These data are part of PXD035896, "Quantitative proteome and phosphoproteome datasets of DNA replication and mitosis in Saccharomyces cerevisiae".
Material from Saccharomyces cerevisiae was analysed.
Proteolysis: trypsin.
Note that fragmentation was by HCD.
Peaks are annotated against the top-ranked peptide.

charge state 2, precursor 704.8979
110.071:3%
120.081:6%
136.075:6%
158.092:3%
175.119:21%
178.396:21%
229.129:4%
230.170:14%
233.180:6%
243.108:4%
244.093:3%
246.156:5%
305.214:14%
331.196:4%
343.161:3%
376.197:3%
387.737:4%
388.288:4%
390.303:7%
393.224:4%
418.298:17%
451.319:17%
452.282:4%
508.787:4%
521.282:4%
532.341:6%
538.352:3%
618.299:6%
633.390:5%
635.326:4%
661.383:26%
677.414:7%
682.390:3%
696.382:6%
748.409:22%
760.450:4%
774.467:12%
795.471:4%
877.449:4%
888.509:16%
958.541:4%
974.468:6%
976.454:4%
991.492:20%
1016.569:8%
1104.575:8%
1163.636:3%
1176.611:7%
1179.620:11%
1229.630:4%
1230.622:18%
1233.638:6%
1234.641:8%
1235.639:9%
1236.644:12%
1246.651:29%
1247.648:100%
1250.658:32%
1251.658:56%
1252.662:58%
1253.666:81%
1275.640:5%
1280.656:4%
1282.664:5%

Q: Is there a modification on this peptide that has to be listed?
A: Yes, this peptide has a TMTpro tag on the N-terminus.

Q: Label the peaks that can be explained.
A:
175.12: y1+ +R
246.16: y2+ +A
393.22: y3+ +F
521.28: y4+ +Q
635.33: y5+ +N
748.41: y6+ +L
877.45: y7+ +E
991.49: y8+ +N
418.30: b1+ +(+304.21)-L
532.34: b2+ +N
661.38: b3+ +E
774.47: b4+ +L
888.51: b5+ +N
1016.57: b6+ +Q
1163.64: b7+ +F
158.09: y1-NH3+
229.13: y2-NH3+
376.20: y3-NH3+
618.30: y5-NH3+
974.47: y8-NH3+
390.30: a1+
633.39: a3+
696.38: parent-NH3++
120.08: imm F
305.21: intact tag

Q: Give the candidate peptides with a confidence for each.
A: (+304.21)-LNELNQFAR
Confidence: 0.99

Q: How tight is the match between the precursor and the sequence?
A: The calculated value is m/z 704.8970, and the resulting error is +1.2 ppm.

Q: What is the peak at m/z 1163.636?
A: Ion: b7+. m/z: 1163.636. Corresponds to the first 7 residues (LNELNQF), charge 1+.